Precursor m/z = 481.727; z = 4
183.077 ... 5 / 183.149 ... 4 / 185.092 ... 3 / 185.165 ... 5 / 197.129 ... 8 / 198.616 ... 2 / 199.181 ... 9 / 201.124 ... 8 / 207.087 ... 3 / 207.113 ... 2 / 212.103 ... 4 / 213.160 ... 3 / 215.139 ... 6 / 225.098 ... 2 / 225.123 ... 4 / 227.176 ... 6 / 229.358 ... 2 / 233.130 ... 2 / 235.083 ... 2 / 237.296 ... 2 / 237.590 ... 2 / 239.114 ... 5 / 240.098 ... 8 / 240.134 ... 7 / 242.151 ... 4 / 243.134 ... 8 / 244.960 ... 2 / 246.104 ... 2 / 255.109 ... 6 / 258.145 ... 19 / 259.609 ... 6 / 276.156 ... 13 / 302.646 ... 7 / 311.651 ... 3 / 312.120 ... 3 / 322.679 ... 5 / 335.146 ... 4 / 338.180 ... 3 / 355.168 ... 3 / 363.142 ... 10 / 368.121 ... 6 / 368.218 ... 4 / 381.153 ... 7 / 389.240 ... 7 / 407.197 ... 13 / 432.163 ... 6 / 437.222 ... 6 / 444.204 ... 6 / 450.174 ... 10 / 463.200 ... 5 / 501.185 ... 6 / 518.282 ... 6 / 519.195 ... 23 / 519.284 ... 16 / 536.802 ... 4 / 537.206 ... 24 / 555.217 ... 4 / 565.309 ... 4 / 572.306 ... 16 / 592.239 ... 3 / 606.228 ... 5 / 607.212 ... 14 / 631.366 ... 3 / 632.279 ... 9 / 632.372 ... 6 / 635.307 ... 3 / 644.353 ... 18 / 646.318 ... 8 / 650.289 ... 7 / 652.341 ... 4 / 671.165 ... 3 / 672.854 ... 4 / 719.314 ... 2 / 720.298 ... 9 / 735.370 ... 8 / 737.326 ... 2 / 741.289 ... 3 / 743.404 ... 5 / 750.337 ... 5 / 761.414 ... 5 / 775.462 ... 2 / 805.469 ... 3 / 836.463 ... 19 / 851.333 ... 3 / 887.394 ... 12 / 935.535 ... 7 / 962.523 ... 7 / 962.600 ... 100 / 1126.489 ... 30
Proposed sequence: ENHSSIIQQHDDIMEK, fairly confident
Theoretical neutral mass: 1922.8792 Da
Backbone bonds with an ion: 7 of 15
Protein's organism: Saccharomyces cerevisiae
Observed mass: 1922.879 Da
Assignments:
258.145  y2-H2O
276.156  y2
363.142  b3-H2O
368.121  int. HDD
381.153  b3
407.197  y3
444.204  y7²⁺
450.174  b4-H2O
537.206  b5-H2O
555.217  b5
635.307  y5
650.289  b6-H2O
750.337  y6
887.394  y7
1126.489  y9-NH3

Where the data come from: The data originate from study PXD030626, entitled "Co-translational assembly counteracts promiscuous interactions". Organism: Saccharomyces cerevisiae. Experimental condition: material: affinity pull-down eluate. Digestion was done with trypsin. Spectra were acquired on Orbitrap Fusion Lumos. These are deconvoluted peaks, so an ion of higher charge, the precursor included, can appear at its 1+ m/z.